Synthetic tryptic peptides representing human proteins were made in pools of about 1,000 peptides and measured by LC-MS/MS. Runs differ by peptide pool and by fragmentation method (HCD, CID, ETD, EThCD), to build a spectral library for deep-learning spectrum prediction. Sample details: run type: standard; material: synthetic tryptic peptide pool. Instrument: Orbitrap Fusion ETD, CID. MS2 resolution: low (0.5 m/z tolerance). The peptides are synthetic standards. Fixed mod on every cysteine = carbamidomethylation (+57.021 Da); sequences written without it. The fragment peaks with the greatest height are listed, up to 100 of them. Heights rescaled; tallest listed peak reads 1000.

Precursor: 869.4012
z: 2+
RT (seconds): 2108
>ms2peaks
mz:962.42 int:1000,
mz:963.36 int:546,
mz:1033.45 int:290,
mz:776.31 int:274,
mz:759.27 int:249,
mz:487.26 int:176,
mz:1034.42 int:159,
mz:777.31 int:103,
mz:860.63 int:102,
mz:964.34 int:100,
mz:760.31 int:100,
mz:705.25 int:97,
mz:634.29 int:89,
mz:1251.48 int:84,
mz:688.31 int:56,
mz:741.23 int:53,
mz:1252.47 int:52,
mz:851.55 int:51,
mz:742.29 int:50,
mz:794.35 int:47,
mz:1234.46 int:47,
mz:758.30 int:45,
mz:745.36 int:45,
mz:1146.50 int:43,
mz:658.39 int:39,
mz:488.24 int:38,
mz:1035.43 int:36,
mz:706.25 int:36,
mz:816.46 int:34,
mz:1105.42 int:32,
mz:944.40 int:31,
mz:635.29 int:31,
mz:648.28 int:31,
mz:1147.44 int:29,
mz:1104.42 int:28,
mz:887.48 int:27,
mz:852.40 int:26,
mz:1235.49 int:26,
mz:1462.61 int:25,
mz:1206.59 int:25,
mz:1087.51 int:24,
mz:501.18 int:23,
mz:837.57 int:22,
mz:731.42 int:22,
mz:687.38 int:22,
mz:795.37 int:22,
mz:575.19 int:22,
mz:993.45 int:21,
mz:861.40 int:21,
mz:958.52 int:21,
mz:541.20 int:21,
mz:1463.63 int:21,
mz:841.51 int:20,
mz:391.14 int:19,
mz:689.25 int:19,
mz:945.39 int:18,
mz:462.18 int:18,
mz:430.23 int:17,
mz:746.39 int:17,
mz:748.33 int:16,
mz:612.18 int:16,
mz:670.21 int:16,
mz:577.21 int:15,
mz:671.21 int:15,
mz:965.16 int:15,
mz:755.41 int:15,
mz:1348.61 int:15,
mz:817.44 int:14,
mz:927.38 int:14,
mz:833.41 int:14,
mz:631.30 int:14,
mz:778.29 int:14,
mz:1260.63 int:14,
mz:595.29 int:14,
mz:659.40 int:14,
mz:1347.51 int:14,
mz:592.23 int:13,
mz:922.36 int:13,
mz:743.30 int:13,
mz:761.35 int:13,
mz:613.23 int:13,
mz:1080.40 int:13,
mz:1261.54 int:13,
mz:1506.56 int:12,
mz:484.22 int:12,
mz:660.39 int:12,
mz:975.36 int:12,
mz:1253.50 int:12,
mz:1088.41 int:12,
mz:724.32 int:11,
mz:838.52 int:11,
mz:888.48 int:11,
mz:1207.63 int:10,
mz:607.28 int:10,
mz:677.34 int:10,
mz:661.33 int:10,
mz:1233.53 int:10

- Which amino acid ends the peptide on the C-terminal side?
  Arginine, i.e. R.

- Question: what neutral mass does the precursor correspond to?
  1736.788 Da, calculated as (m/z − 1.00728) × 2.

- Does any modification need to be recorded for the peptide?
  None to report.

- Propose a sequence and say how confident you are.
  FQDSNLAPACFPGTGR
ID confidence: 99%

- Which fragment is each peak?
  y5+ (487.26), y5+ isotope (488.24), b5-NH3+ (575.19), y6+ (634.29), y6+ isotope (635.29), b6-H2O+ (687.38), b6-NH3+ (688.31), b6-NH3+ isotope (689.25), b6+ (705.25), b6+ isotope (706.25), b7-H2O+ (758.30), b7-NH3+ (759.27), b7-NH3+ isotope (760.31), b7+ (776.31), y7+ (794.35), y7+ isotope (795.37), precursor-H2O++ (860.63), y9+ (962.42), y9+ isotope (963.36), y10+ (1033.45), y10+ isotope (1034.42), b10-NH3+ (1087.51), b10-NH3+ isotope (1088.41), b10+ (1104.42), y11+ (1146.50), y11+ isotope (1147.44), b11-NH3+ (1234.46), b11-NH3+ isotope (1235.49), b11+ (1251.48), b11+ isotope (1252.47), y14+ (1462.61), y14+ isotope (1463.63)